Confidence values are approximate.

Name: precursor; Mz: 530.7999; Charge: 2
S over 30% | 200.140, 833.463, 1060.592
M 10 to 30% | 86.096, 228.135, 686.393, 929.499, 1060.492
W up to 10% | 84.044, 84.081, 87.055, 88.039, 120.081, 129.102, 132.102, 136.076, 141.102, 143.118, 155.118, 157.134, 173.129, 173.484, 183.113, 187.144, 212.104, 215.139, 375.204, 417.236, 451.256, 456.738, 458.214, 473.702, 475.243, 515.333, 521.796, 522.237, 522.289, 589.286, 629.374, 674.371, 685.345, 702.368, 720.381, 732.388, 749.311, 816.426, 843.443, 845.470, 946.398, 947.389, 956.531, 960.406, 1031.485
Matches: {"NIFGNRNLL": "99%"}
Modified residues: none; Chemical formula: C47H77N15O13; Precursor mass error: +2.6 ppm; Share of listed intensity explained: 78%; Bond coverage: 6 of 8; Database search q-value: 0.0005; Organism: Homo sapiens; Observed mass: 1059.585 Da
Annotated peaks: y1 (132.102) | y4 (515.333) | y5 (629.374) | y6 (686.393) | y7 (833.463) | y7^2 (417.236) | b2 (228.135) | b3 (375.204) | b6 (702.368) | b8 (929.499) | b6-NH3 (685.345) | b8-NH3^2 (456.738) | a1 (87.055) | a2 (200.140) | a6 (674.371) | parent-H2O^2 (521.796) | parent-NH3^2 (522.289) | parent (1060.592) | int. FGNR (475.243) | imm L/I (86.096) | imm F (120.081)

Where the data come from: The sample analysed here came from Homo sapiens. Sample details: run type: fraction series; strain: SK-N-MC expressing HLA-A*02:01; material: cells; health: Ewing sarcoma; treatment: untreated; extract: HLA class I peptides (bb7.2 immunoprecipitation); fraction: 8. The peptides were measured without protease digestion. The measurements were made on Orbitrap Fusion.